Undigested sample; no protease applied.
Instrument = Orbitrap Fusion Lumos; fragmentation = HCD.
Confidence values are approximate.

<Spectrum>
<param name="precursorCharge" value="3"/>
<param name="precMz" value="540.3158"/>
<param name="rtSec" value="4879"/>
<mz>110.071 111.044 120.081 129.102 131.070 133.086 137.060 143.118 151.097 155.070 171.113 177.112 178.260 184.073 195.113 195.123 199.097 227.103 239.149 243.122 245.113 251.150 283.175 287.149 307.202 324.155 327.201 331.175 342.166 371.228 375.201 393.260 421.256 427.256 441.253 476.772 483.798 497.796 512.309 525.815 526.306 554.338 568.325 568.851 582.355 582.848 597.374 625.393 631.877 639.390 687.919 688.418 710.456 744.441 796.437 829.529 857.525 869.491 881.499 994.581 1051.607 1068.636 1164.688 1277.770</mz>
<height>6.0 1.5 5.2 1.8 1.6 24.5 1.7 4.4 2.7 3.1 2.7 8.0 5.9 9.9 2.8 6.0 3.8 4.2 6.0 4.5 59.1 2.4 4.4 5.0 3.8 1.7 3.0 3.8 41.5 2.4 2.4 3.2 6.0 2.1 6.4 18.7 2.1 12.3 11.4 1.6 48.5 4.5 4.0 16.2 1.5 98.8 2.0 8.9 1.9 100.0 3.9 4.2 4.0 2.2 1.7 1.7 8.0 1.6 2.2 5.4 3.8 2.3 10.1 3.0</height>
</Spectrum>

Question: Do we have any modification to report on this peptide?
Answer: No modification to report.

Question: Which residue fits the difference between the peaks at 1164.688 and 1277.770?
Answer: Peak-to-peak difference 113.082; matches leucine or isoleucine (L/I), residue mass 113.084.

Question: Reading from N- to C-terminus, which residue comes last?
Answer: Glutamate, i.e. E.

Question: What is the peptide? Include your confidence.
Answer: GILHFIDRVLLPPE
Reliability: secure, 99%

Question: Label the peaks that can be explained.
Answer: 110.071 (imm H), 120.081 (imm F), 143.118 (a2+), 171.113 (b2+), 195.113 (int. PP), 227.103 (y2-H2O+), 245.113 (y2+), 251.150 (int. LH), 324.155 (y3-H2O+), 342.166 (y3+), 393.260 (a4+), 421.256 (b4+), 476.772 (b8++), 526.306 (b9++), 568.325 (b5+), 582.848 (b10++), 639.390 (b11++), 687.919 (b12++), 688.418 (b12++ M+1), 796.437 (b7+), 1051.607 (b9+), 1164.688 (b10+), 1277.770 (b11+)

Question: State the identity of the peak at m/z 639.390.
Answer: The ion b11++ gives the peak at m/z 639.390; it corresponds to the first 11 residues (GILHFIDRVLL), charge 2+.

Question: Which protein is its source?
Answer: Stabilin-1 (STAB1, Q9NY15), residues 1699 to 1712.

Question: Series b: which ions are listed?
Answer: b2, b4, b5, b7, b8, b9, b10, b11 and b12.

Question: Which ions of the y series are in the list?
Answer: y2 and y3.